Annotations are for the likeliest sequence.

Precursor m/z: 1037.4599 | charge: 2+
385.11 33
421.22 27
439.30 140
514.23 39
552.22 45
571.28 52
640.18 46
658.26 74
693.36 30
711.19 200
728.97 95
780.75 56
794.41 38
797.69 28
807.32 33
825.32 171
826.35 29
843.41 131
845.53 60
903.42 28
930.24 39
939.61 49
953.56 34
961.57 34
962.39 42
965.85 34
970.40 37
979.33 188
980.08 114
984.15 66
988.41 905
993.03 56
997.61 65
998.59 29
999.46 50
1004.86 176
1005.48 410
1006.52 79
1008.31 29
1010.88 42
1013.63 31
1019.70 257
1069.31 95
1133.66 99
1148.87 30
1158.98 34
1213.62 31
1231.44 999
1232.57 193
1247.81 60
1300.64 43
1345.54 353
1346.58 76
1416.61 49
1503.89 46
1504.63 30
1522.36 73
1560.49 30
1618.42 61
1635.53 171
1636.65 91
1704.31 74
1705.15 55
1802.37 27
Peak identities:
y3+ +S[Phospho]PR 439.30
y4+ +L 552.22
y8+ 1005.48
y10+ +PE 1231.44
y11+ +N 1345.54
y12+ +A 1416.61
y14+ +GS 1560.49
y14++ 780.75
y15++ +E 845.53
b4+ 385.11
b5+ +E 514.23
b6+ +G 571.28
b7+ +S 658.26
b8+ +A 728.97
b9+ +N 843.41
b11+ +PE 1069.31
b16+ 1635.53
y10-H3PO4+ 1133.66
b7-H2O+ 640.18
b8-H2O+ 711.19
b9-H2O+ 825.32
b15-H2O+ 1504.63
prec-H3PO4++ 988.41
y8+ isotope 1006.52
y10+ isotope 1232.57
y11+ isotope 1346.58
b16+ isotope 1636.65
Ranking:
1) [Gln->pyro-Glu]-QTTAEGSANPEPDQILS[Phospho]PR - 0.99
Modifications: cyclisation to pyroglutamate on the N-terminus and phosphorylation on S17 | Chemical formula: C83H133N24O36P | Calculated monoisotopic mass: 2072.9052 Da | Mass error: +0.0 ppm | Share of listed intensity explained: 69% | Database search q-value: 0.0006 | Order not shown by the fragments: Q1-A4, P10-E11, P12-I15, S17-R19

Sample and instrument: The sample material stems from Arabidopsis thaliana. The sample: material: guard cell protoplasts; extract: phosphopeptides (HAMMOC enrichment). Protein cleavage by trypsin. Data acquired on LTQ Orbitrap. MS2 resolution: low (0.5 m/z tolerance).